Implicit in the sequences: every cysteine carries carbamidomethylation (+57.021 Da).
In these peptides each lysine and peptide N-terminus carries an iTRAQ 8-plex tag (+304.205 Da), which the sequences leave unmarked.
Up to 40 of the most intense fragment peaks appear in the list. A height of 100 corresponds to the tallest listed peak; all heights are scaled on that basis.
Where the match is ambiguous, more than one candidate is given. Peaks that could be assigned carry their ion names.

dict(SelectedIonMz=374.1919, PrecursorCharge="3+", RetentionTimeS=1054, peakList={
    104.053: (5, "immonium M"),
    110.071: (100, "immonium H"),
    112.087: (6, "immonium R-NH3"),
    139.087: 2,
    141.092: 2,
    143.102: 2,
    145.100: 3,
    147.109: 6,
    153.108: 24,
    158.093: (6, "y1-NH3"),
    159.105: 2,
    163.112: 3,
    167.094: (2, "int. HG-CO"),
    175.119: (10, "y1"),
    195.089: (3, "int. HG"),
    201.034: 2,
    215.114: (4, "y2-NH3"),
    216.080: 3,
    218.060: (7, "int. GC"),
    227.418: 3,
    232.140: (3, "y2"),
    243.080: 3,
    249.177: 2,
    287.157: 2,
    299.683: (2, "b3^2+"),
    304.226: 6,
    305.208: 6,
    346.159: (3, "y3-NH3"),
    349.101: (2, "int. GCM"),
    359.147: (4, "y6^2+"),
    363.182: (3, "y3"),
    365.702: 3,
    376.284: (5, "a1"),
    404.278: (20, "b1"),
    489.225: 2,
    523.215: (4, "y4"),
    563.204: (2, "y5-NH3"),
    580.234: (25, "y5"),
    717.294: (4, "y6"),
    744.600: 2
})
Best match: VHGCMGR (almost certain)
Modifications: only the fixed ones
Monoisotopic mass: 1119.5584 Da
Precursor error: -4.1 ppm
Matched intensity: 74%
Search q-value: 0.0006
Residues whose order the peaks leave open: none

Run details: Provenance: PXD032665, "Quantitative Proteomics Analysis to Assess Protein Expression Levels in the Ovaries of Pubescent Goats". The sample under study is from Capra hircus. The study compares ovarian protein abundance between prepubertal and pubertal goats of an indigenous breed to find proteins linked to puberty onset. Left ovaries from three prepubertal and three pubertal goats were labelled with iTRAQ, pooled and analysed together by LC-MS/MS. Conditions of this sample: strain: Anhui white goat; material: ovary; itraq mix: prepubertal and pubertal ovaries. For digestion, trypsin was used. Mass spectrometer used: Q Exactive HF.